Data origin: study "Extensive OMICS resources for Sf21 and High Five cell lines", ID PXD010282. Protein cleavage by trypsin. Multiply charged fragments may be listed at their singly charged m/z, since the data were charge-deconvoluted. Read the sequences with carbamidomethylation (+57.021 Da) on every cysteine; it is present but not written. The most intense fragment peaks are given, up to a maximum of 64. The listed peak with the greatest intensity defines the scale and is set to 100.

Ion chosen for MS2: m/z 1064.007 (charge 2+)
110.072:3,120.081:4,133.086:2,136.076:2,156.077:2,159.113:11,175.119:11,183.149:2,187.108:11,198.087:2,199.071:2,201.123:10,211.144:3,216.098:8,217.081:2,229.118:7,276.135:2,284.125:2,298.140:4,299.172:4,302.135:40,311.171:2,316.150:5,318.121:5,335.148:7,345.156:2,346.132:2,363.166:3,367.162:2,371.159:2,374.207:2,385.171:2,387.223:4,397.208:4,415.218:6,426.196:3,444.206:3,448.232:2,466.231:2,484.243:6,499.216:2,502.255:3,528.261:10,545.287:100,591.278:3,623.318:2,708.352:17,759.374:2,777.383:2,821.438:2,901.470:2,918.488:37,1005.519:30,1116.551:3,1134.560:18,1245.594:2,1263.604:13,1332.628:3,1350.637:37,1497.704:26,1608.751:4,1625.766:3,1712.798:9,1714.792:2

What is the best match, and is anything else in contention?
SVDLSQFSEESPLYPICR [near certain]

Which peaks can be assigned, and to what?
y1 (175.119) | y2 (335.148) | y3 (448.232) | y4 (545.287) | y5 (708.352) | y6 (821.438) | y7 (918.488) | y8 (1005.519) | y9 (1134.560) | y10 (1263.604) | y11 (1350.637) | y12 (1497.704) | y13 (1625.766) | y14 (1712.798) | b2 (187.108) | b3 (302.135) | b4 (415.218) | b5 (502.255) | b7 (777.383) | y2-NH3 (318.121) | y4-NH3 (528.261) | y9-H2O (1116.551) | y10-H2O (1245.594) | y11-H2O (1332.628) | y13-NH3 (1608.751) | b3-H2O (284.125) | b4-H2O (397.208) | b5-H2O (484.243) | b7-H2O (759.374) | a2 (159.113) | a4 (387.223) | int PL-CO (183.149) | int SQ-H2O (198.087) | int SE-H2O (199.071) | int LS (201.123) | int PL (211.144) | int SQ (216.098) | int SE (217.081) | int DL (229.118) | int QF (276.135) | int DLS-H2O (298.140) | int DLS (316.150) | int SQF-H2O (345.156) | int SQF (363.166) | int PLY (374.207) | int DLSQ (444.206) | imm(F) (120.081) | imm(Y) (136.076)

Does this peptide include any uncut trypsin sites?
Zero.

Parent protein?
Protein lin-37 homolog (LOC118269066, A0A2H1WK65, Spodoptera frugiperda), residues 92 to 109.

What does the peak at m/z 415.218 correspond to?
That's b4 at m/z 415.218, in other words the first 4 residues (SVDL), charge 1+.

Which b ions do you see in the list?
b2, b3, b4, b5 and b7.